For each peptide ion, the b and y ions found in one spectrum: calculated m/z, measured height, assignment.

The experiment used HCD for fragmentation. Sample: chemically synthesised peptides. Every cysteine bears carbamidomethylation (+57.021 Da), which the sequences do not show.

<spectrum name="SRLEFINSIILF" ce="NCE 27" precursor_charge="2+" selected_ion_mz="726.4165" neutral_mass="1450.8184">
<mz_array>166.086 279.170 373.713 392.254 430.735 474.251 486.267 530.793 587.335 633.336 643.877 746.420 860.462 947.495 1060.579 1173.663 1286.747</mz_array>
<intensity_array>150 490 10 40 40 310 30 190 130 50 10 110 90 380 960 1000 60</intensity_array>
<assignment>"y1" "y2" "b6²⁺" "y3" "b7²⁺" "b8²⁺" "b4" "b9²⁺" "b10²⁺" "b5" "b11²⁺" "b6" "b7" "b8" "b9" "b10" "b11"</assignment>
</spectrum>

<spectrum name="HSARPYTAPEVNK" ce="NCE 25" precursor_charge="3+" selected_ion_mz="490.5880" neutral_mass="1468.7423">
<mz_array>147.113 225.098 226.622 261.156 293.663 360.224 407.204 442.722 452.236 491.249 555.770 586.320 605.304 623.333 657.357 662.326 666.849 884.437 1110.533</mz_array>
<intensity_array>80 40 10 80 20 40 20 80 20 1000 330 40 180 80 10 80 290 60 20</intensity_array>
<assignment>"y1" "b2" "b4²⁺" "y2" "y5²⁺" "y3" "b7²⁺" "b8²⁺" "b4" "b9²⁺" "b10²⁺" "y5" "b11²⁺" "y11²⁺" "y6" "b12²⁺" "y12²⁺" "b8" "b10"</assignment>
</spectrum>

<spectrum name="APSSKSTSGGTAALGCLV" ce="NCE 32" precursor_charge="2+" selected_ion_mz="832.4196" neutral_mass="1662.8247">
<mz_array>118.086 169.097 231.170 256.129 343.161 391.201 448.222 471.256 481.233 516.751 552.270 558.288 561.307 608.812 632.344 637.323 659.336 717.338 746.368 803.389 804.428 860.411 961.458 1032.496 1103.533 1216.617 1273.638 1433.669</mz_array>
<intensity_array>50 230 700 140 90 240 90 280 290 830 950 170 110 290 80 160 170 70 150 100 40 120 290 500 1000 440 320 150</intensity_array>
<assignment>"y1" "b2" "y2" "b3" "b4" "y3" "y4" "b5" "b11²⁺" "b12²⁺" "b13²⁺" "b6" "y5" "b14²⁺" "y6" "b15²⁺" "b7" "b16²⁺" "b8" "b9" "y8" "b10" "b11" "b12" "b13" "b14" "b15" "b16"</assignment>
</spectrum>

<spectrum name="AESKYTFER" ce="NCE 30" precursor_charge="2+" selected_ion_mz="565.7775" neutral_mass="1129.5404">
<mz_array>175.119 201.087 288.119 304.162 416.214 422.222 451.230 465.738 530.259 552.278 579.277 680.325 715.341 843.436 930.468 956.436 1059.510</mz_array>
<intensity_array>130 260 40 30 20 130 100 600 100 420 60 20 1000 140 460 10 20</intensity_array>
<assignment>"y1" "b2" "b3" "y2" "b4" "y6²⁺" "y3" "y7²⁺" "y8²⁺" "y4" "b5" "b6" "y5" "y6" "y7" "b8" "y8"</assignment>
</spectrum>

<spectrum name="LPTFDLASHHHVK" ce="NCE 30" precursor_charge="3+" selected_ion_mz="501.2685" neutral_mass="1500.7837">
<mz_array>147.113 211.144 246.181 312.192 329.183 372.699 383.240 408.217 464.759 520.299 522.273 574.287 595.807 628.812 646.331 657.358 694.857 744.390 815.427 928.511 1043.538 1190.607</mz_array>
<intensity_array>209 119 119 30 45 60 149 45 224 194 209 75 582 60 1000 90 731 179 164 75 105 30</intensity_array>
<assignment>"y1" "b2" "y2" "b3" "y5²⁺" "y6²⁺" "y3" "y7²⁺" "y8²⁺" "y4" "y9²⁺" "b5" "y10²⁺" "b11²⁺" "y11²⁺" "y5" "y12²⁺" "y6" "y7" "y8" "y9" "y10"</assignment>
</spectrum>

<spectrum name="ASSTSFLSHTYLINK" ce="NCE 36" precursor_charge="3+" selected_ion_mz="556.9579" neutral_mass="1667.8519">
<mz_array>131.081 147.113 159.076 244.166 261.156 374.240 444.751 487.324 488.267 544.809 618.343 650.387 661.859 712.383 751.435 755.899 781.373 799.415 888.494 975.526 1088.610 1235.678 1322.710</mz_array>
<intensity_array>820 470 690 70 1000 270 150 200 190 200 200 250 240 80 340 60 30 30 220 420 190 30 60</intensity_array>
<assignment>"y2²⁺" "y1" "b2" "y4²⁺" "y2" "y3" "y7²⁺" "y4" "y8²⁺" "y9²⁺" "y10²⁺" "y5" "y11²⁺" "y12²⁺" "y6" "y13²⁺" "b8" "y14²⁺" "y7" "y8" "y9" "y10" "y11"</assignment>
</spectrum>

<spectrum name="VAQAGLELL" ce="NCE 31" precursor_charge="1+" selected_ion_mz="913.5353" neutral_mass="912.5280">
<mz_array>171.113 245.186 299.171 370.208 427.230 540.314 669.357 782.441</mz_array>
<intensity_array>320 140 1000 530 370 430 580 180</intensity_array>
<assignment>"b2" "y2" "b3" "b4" "b5" "b6" "b7" "b8"</assignment>
</spectrum>

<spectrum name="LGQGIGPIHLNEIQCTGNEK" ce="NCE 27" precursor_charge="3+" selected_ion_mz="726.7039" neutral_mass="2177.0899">
<mz_array>147.113 171.113 276.155 299.171 356.193 390.198 418.682 447.220 469.277 475.224 526.298 548.267 550.814 615.336 671.878 708.298 721.838 735.907 736.435 826.907 836.357 855.417 911.959 940.470 949.441 1004.499 1016.499 1033.010 1078.483 1192.526 1229.664 1305.610 1442.669</mz_array>
<intensity_array>30 110 20 180 150 10 30 40 70 10 10 60 10 50 20 150 150 10 10 170 170 1000 200 760 70 30 20 290 50 60 20 50 30</intensity_array>
<assignment>"y1" "b2" "y2" "b3" "b4" "y3" "y7²⁺" "y4" "b5" "y8²⁺" "b6" "y5" "b11²⁺" "b12²⁺" "b13²⁺" "y6" "y12²⁺" "b14²⁺" "b8" "y14²⁺" "y7" "y15²⁺" "y16²⁺" "y17²⁺" "y8" "y18²⁺" "b19²⁺" "y19²⁺" "y9" "y10" "b12" "y11" "y12"</assignment>
</spectrum>

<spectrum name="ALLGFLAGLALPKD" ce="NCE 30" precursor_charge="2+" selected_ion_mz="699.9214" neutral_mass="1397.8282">
<mz_array>185.128 262.140 298.213 355.234 359.193 472.277 502.302 543.314 615.386 656.398 686.424 713.419 743.445 784.456 856.529 897.540 927.566 1044.609 1101.630 1137.703 1214.714</mz_array>
<intensity_array>490 120 90 130 1000 180 160 100 40 30 50 260 140 300 60 230 60 90 300 10 100</intensity_array>
<assignment>"b2" "y2" "b3" "b4" "y3" "y4" "b5" "y5" "b6" "y6" "b7" "y7" "b8" "y8" "b9" "y9" "b10" "y10" "y11" "b12" "y12"</assignment>
</spectrum>

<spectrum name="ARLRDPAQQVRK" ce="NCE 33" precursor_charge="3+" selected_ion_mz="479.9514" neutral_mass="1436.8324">
<mz_array>147.113 249.169 303.214 306.682 402.282 413.748 454.757 518.786 530.341 568.320 605.854 658.399 729.437 826.489</mz_array>
<intensity_array>50 30 10 1000 20 60 20 40 60 30 50 80 30 370</intensity_array>
<assignment>"y1" "b4²⁺" "y2" "b5²⁺" "y3" "y7²⁺" "b8²⁺" "b9²⁺" "y4" "b10²⁺" "y10²⁺" "y5" "y6" "y7"</assignment>
</spectrum>

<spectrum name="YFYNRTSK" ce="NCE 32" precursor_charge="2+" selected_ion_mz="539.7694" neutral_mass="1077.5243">
<mz_array>147.113 234.145 311.139 335.193 384.704 458.238 491.294 605.337 744.346 768.400 845.394 915.468 932.426</mz_array>
<intensity_array>70 40 200 20 120 320 40 220 20 1000 20 290 40</intensity_array>
<assignment>"y1" "y2" "b2" "y3" "y6²⁺" "y7²⁺" "y4" "y5" "b5" "y6" "b6" "y7" "b7"</assignment>
</spectrum>